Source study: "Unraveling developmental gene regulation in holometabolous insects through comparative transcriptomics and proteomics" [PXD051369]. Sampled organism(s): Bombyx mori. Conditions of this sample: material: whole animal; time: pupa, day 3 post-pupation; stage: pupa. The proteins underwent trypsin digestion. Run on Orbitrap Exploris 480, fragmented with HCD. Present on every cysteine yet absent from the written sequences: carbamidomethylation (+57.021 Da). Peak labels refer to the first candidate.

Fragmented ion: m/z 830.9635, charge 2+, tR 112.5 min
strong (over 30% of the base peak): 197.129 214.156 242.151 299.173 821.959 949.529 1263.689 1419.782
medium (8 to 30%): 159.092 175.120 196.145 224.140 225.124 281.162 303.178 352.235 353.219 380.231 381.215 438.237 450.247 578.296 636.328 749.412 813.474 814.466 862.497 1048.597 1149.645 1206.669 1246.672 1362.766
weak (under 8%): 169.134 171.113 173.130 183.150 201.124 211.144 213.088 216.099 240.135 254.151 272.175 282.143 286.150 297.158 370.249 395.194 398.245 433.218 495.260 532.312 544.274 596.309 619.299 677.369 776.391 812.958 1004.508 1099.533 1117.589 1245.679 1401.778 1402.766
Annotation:
mz,ion
175.120,y1 +R
303.178,y2 +Q
450.247,y3 +F
636.328,y4 +W
749.412,y5 +L
862.497,y6 +L
949.529,y7 +S
1048.597,y8 +V
1149.645,y9 +T
1206.669,y10 +G
1263.689,y11 +G
1362.766,y12 +V
1419.782,y13 +G
242.151,b2 +QL
299.173,b3 +G
398.245,b4 +V
286.150,y2-NH3
433.218,y3-NH3
619.299,y4-NH3
1245.679,y11-H2O
1246.672,y11-NH3
1401.778,y13-H2O
224.140,b2-H2O
225.124,b2-NH3
281.162,b3-H2O
282.143,b3-NH3
380.231,b4-H2O
381.215,b4-NH3
438.237,b5-NH3
495.260,b6-NH3
596.309,b7-NH3
214.156,a2
370.249,a4
821.959,precursor-H2O++
171.113,internal LG
173.130,internal TV-CO
201.124,internal TV
216.099,internal GGT
159.092,W immonium
Ranked matches:
1) QLGVGGTVSLLWFQR | 0.99
Modified residues: none
Formula: C77H121N21O20
Precursor mass error: +1.7 ppm
Backbone bonds with an ion: 13 of 14
Protein match: ATP-citrate synthase (A0A8R2R5N8)
Location: 855-869
Species: Bombyx mori
Neutral mass: 1659.912 Da
Residues whose order the peaks leave open: Q1-L2